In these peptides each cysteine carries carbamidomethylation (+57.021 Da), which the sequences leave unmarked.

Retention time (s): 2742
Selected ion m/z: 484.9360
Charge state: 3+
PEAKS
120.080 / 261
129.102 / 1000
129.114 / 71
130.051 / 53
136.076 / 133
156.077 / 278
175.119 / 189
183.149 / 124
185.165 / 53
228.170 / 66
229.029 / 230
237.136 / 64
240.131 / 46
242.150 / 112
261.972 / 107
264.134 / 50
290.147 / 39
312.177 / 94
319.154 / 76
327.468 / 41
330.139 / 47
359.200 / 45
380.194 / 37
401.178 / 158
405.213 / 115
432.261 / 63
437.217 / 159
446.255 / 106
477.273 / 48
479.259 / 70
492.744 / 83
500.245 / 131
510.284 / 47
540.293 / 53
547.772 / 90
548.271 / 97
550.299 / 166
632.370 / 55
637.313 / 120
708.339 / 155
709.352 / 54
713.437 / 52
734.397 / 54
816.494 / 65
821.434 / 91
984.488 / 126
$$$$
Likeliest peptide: KVIQYLAHVASSH (99%)
Chemical formula: C66H105N19O18
Precursor error: -1.6 ppm
Matched intensity: 37%
Cleavages seen: 9 of 12
From protein: Myosin-10 (MYH10, P35580)
Protein's organism: Homo sapiens
Observed mass: 1451.786 Da
Residues whose order the peaks leave open: K1-V2, I3-Q4
Fragment matches: 156.077 is y1, 330.139 is y3, 401.178 is y4, 500.245 is y5, 637.313 is y6, 319.154 is y6^2+, 708.339 is y7, 821.434 is y8, 984.488 is y9, 492.744 is y9^2+, 228.170 is b2, 632.370 is b5, 816.494 is b7, 477.273 is b8^2+, 547.772 is y10-18^2+, 548.271 is y10-17^2+, 479.259 is precursor-17^3+, 405.213 is int IQY, 136.076 is Y immonium

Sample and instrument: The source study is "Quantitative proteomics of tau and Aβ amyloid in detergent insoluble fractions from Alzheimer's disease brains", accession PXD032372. organism=Homo sapiens. Conditions of this sample: material: frontal cortex; clinical group: Alzheimer's disease. Digestion of the proteins employed Lys-N. Acquisition details: instrument Orbitrap Eclipse, fragmentation HCD.